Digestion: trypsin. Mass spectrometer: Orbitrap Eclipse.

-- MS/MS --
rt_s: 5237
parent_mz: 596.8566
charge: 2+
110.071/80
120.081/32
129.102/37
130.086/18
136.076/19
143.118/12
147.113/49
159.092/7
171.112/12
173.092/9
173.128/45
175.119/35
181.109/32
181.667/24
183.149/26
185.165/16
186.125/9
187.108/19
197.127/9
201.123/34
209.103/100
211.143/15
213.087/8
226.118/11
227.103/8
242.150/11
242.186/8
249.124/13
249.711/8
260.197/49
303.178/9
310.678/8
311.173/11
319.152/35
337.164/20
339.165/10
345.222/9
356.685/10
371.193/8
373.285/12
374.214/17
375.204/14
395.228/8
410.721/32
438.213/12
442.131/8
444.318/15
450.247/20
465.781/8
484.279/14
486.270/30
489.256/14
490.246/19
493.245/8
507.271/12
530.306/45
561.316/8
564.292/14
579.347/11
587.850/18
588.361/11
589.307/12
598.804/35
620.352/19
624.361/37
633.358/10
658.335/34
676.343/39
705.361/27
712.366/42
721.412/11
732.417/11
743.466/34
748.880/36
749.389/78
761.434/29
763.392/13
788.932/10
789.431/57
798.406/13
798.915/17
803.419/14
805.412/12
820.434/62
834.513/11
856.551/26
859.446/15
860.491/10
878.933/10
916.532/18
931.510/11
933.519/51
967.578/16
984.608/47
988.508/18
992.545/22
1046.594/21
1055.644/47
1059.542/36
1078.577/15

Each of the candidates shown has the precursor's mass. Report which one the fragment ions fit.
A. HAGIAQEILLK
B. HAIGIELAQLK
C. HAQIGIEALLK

Answer: C

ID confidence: very strong
Peak annotations:
m/z 147.113: y1+
m/z 260.197: y2+
m/z 373.285: y3+
m/z 444.318: y4+
m/z 743.466: y7+
m/z 856.551: y8+
m/z 984.608: y9+
m/z 1055.644: y10+
m/z 209.103: b2+
m/z 337.164: b3+
m/z 450.247: b4+
m/z 507.271: b5+
m/z 620.352: b6+
m/z 310.678: b6++
m/z 749.389: b7+
m/z 375.204: b7++
m/z 820.434: b8+
m/z 410.721: b8++
m/z 933.519: b9+
m/z 1046.594: b10+
m/z 129.102: y1-H2O+
m/z 130.086: y1-NH3+
m/z 242.186: y2-H2O+
m/z 967.578: y9-NH3+
m/z 319.152: b3-H2O+
m/z 489.256: b5-H2O+
m/z 490.246: b5-NH3+
m/z 181.109: a2+
m/z 587.850: prec-H2O++
m/z 143.118: internal IG-CO
m/z 171.112: internal IG
m/z 242.150: internal QI
m/z 371.193: internal GIEA
m/z 110.071: imm(H)
Looks chimeric with: ARDFVSLVSGGVHAETEVGVAQR [z=4] - y1+ 175.119, y2+ 303.178, y3+ 374.214, y5+ 530.306, b5+ 589.307, b6+ 676.343, b7+ 789.431, y9+ 988.508, y10+ 1059.542